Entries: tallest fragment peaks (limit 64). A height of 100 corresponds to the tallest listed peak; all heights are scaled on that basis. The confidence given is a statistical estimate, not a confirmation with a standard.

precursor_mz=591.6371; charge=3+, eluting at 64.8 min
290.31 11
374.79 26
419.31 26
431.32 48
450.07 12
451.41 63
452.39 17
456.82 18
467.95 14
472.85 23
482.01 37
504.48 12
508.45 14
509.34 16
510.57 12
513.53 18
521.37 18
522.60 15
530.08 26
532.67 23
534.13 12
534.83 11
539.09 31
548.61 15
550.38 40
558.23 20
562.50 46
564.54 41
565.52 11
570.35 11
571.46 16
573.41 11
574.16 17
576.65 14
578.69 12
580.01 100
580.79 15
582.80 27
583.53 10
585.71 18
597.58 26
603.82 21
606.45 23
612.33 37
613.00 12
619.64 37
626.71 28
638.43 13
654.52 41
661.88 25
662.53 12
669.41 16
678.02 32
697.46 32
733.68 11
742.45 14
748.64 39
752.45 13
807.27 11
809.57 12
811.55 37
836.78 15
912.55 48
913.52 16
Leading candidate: K(tmtpro)EWLTNFMEDR
Assignment confidence: 90%
Theoretical neutral mass: 1771.8888 Da | Error: +0.4 ppm | Share of listed intensity explained: 37% | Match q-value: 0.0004 | Residues the ladder does not order: K1-E2, D10-R11
Marked peaks:
290.31	y2
419.31	y3
431.32	b4 2+
456.82	y7 2+
482.01	b5 2+
513.53	y8 2+
539.09	b6 2+
550.38	y4
562.50	b2
606.45	y9 2+
612.33	b7 2+
678.02	b8 2+
697.46	y5
742.45	b9 2+
748.64	b3
811.55	y6
912.55	y7
913.52	y7 isotope

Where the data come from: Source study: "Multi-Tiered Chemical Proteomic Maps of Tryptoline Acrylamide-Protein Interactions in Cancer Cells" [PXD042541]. Sample: Homo sapiens. The sample: strain: Ramos; material: cells. The peptides come from proteins digested with trypsin. Ion dissociation was performed by CID. Fragment m/z values are accurate only to about 0.5.